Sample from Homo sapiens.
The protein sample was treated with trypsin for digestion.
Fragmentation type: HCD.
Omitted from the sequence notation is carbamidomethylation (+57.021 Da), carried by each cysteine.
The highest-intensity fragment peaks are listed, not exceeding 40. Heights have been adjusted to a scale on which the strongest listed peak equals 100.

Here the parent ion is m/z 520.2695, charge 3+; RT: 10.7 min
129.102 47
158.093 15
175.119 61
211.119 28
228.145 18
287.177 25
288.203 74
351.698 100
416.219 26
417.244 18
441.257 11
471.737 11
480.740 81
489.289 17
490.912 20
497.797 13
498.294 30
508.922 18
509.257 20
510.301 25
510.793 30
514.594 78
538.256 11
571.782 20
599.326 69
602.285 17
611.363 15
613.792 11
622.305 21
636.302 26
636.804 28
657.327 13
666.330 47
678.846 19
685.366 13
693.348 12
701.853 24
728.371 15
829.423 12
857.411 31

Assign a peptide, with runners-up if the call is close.
1) ARKQDEEERELR [0.99]

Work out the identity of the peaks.
y1-NH3 (158.093) | y1 (175.119) | b2-NH3 (211.119) | b2 (228.145) | y4^2 (287.177) | y2 (288.203) | y5^2 (351.698) | y6^2 (416.219) | y3 (417.244) | y7-H2O^2 (471.737) | y7^2 (480.740) | p-NH3^3 (514.594) | y8^2 (538.256) | b9^2 (571.782) | b5 (599.326) | y9^2 (602.285) | b10^2 (636.302) | b10^2 M+1 (636.804) | y10-H2O^2 (657.327) | y10^2 (666.330) | y5-NH3 (685.366) | b6 (728.371) | b7 (857.411)